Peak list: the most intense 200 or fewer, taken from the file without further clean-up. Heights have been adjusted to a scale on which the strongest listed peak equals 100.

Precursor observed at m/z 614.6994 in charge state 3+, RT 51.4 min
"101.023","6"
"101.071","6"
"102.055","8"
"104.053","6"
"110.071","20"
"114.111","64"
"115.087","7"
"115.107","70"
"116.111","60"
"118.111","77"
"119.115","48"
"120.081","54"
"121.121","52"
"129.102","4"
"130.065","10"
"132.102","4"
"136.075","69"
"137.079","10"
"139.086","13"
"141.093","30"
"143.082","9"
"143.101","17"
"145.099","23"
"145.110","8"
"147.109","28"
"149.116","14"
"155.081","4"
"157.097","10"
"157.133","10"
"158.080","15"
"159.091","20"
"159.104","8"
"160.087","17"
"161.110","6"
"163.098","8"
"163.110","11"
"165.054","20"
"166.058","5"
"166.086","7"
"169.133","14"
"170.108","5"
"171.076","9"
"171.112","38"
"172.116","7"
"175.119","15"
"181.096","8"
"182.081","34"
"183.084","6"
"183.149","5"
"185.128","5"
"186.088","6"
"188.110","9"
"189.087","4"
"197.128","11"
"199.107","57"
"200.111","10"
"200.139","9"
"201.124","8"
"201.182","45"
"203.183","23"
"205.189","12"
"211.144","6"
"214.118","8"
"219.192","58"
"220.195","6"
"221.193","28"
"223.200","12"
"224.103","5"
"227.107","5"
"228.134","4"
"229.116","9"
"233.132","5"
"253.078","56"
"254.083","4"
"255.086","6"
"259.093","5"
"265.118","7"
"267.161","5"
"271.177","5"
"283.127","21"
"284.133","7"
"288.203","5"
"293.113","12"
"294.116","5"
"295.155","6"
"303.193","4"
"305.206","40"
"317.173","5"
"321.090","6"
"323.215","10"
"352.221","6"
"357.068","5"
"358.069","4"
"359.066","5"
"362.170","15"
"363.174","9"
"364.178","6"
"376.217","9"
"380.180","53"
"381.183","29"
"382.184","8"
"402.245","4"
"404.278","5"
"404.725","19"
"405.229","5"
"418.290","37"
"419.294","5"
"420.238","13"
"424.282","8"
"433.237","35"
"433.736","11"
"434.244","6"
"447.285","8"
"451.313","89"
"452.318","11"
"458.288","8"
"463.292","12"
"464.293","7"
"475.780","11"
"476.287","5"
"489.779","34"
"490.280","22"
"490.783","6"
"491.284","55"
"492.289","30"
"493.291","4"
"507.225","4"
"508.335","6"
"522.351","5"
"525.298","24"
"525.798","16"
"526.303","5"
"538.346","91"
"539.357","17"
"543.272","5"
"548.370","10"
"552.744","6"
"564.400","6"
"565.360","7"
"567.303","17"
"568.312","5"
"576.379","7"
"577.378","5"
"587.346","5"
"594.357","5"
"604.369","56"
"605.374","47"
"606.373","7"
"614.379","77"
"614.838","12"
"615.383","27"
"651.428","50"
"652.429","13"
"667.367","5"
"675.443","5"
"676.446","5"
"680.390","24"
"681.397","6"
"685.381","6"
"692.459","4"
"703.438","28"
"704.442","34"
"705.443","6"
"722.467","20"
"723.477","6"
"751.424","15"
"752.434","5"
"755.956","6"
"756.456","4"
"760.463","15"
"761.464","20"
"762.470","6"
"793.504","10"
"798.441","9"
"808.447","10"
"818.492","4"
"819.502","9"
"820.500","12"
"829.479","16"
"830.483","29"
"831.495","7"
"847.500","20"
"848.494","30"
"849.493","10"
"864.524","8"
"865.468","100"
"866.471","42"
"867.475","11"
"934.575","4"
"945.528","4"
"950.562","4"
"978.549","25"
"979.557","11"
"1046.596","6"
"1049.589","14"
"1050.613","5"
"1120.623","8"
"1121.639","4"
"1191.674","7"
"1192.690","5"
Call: (itraq8)-DFIAGGIAAAISK(itraq8) (99%)
Modifications: an iTRAQ 8-plex tag on the N-terminus and an iTRAQ 8-plex tag on K13
Chemical formula: C70[13C]14H140N20[15N]2O23
Theoretical neutral mass: 1841.0872 Da
Precursor error: -5.9 ppm
Intensity explained: 30%
Bonds covered: 12 of 12
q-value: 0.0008
Precursor neutral mass: 1841.076 Da
Residues the ladder does not order: none
Fragment matches: 114.11 -> reporter, 115.11 -> reporter, 116.11 -> reporter, 118.11 -> reporter, 119.12 -> reporter, 121.12 -> reporter, 186.09 -> internal-AGG, 214.12 -> internal-AAA, 228.13 -> internal-GGI, 420.24 -> b1, 451.31 -> y1, 452.32 -> y1 M+1, 538.35 -> y2, 567.30 -> b2, 651.43 -> y3, 652.43 -> y3 M+1, 680.39 -> b3, 681.40 -> b3 M+1, 722.47 -> y4, 723.48 -> y4 M+1, 751.42 -> b4, 793.50 -> y5, 808.45 -> b5, 865.47 -> b6, 866.47 -> b6 M+1, 867.48 -> b6 M+2, 978.55 -> b7, 979.56 -> b7 M+1, 1049.59 -> b8, 1120.62 -> b9, 1191.67 -> b10

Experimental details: The origin of the sample is Penaeus vannamei. Conditions of this sample: material: hepatopancreas; treatment: white spot syndrome virus infection; time: 12 h post infection. Digest: trypsin. Instrument used: Q Exactive HF.